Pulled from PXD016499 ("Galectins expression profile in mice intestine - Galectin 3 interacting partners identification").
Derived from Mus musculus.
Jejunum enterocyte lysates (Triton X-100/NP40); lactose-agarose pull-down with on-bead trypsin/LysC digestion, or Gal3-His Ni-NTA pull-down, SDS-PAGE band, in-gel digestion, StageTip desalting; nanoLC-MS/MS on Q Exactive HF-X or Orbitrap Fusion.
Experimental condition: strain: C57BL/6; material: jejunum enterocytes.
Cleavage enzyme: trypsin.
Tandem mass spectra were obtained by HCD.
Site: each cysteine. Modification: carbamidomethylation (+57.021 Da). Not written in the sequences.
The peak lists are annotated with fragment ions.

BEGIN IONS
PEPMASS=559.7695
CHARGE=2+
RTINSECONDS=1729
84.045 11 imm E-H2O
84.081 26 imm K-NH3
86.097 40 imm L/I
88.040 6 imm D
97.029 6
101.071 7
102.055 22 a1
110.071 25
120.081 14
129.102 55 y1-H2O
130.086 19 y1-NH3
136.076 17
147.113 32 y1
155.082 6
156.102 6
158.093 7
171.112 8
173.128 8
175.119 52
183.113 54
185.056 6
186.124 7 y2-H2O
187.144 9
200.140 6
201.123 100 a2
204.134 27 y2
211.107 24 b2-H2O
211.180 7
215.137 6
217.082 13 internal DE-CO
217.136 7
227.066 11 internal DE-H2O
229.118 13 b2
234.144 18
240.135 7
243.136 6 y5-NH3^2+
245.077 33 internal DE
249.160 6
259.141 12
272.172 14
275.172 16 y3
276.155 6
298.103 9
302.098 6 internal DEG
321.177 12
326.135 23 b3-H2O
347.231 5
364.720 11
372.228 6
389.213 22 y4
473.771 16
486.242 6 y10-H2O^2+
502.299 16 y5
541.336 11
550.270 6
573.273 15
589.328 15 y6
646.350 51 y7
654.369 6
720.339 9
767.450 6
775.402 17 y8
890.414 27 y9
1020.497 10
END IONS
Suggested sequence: EVDEGSLNAGK
Estimated confidence: secure, 99%
Competing matches: none in contention
Modified residues: none
Chemical formula: C45H75N13O20
Monoisotopic mass: 1117.5251 Da
Precursor error: -0.6 ppm
Explained intensity: 60%
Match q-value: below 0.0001
From protein: Hexokinase HKDC1 (Hkdc1, Q91W97)
Neutral mass: 1117.524 Da